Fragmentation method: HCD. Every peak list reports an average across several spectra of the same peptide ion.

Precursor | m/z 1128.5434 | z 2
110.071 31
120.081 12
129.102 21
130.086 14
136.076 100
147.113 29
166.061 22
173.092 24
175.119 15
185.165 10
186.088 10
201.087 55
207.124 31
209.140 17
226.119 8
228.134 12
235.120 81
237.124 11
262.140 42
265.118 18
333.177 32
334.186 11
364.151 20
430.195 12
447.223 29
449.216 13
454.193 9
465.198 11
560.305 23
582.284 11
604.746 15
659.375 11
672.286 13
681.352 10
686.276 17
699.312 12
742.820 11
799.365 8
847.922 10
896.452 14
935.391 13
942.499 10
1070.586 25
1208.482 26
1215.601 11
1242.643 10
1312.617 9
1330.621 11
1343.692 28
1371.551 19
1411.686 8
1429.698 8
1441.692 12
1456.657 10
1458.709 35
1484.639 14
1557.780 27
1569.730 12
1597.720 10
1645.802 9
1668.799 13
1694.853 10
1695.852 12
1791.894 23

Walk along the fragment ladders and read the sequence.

Precursor m/z 1128.5434, charge 2+, neutral mass 2255.072 Da.

y series | from C-terminus | start H2O + H+ (19.018):
y1 147.113: +128.095 = K
y2 262.140: +115.027 = D
y3 333.177: +71.037 = A
y4 447.223: +114.046 = N
y5 560.305: +113.082 = L/I
y6 659.375: +99.070 = V
y? 1242.643: +583.268 = a gap, left open
y? 1343.692: +101.049 = T
y? 1458.709: +115.017 = D
y? 1557.780: +99.071 = V
y? 1694.853: +137.073 = H
y? 1791.894: +97.041 = P
From the final y ion to the full peptide (MH+): 464.19 = a gap, left open

b series, reading in from the N-terminus, initial value a proton (1.007):
b2 201.087: +200.080 = a gap (could be A + E, or C + P, in either order)
b3 364.151: +163.064 = Y
b4 465.198: +101.047 = T
b6 699.312: +234.114 = a gap (could be A + Y, or F + S, or H + P, in either order)
b? 1208.482: +509.170 = a gap, left open
b? 1371.551: +163.069 = Y
b? 1484.639: +113.088 = L/I
b? 1597.720: +113.081 = L/I

Joining the ladders at b 1208.482 and y 1242.643: 194.04 = a gap, left open

The steps fix <gap 200.080>YTPHVDT<gap 194.04>YLLVLNADK, where a mass stands for residues that they leave open. Each L may be isoleucine.

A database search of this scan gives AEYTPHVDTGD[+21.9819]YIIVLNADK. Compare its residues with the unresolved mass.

200.080 = AE (calculated 200.080)
194.04 = GD[+21.9819] (calculated 194.030)
Calculated mass 2255.072 Da; observed 2255.072 Da.

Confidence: 99%
Matched peaks: immonium H 110.071 | y1-H2O 129.102 | y1-NH3 130.086 | immonium Y 136.076 | y1 147.113 | a2 173.092 | int(NA) 186.088 | b2 201.087 | int(PH-CO) 207.124 | int(LN) 228.134 | int(PH) 235.120 | int(YT-CO) 237.124 | y2 262.140 | int(YT) 265.118 | y3 333.177 | int(PHV) 334.186 | b3 364.151 | y4-NH3 430.195 | y4 447.223 | int(PHVD) 449.216 | b4 465.198 | y5 560.305 | b11^2 604.746 | y6 659.375 | b12^2 686.276 | b6 699.312 | b13^2 742.820 | b14^2 799.365 | y15^2 847.922 | y16^2 896.452 | b11 1208.482 | y11 1242.643 | y12 1343.692 | b12 1371.551 | y13-NH3 1441.692 | a13 1456.657 | y13 1458.709 | b13 1484.639 | y14 1557.780 | a14 1569.730 | b14 1597.720 | y15 1694.853 | y15 isotope 1695.852 | y16 1791.894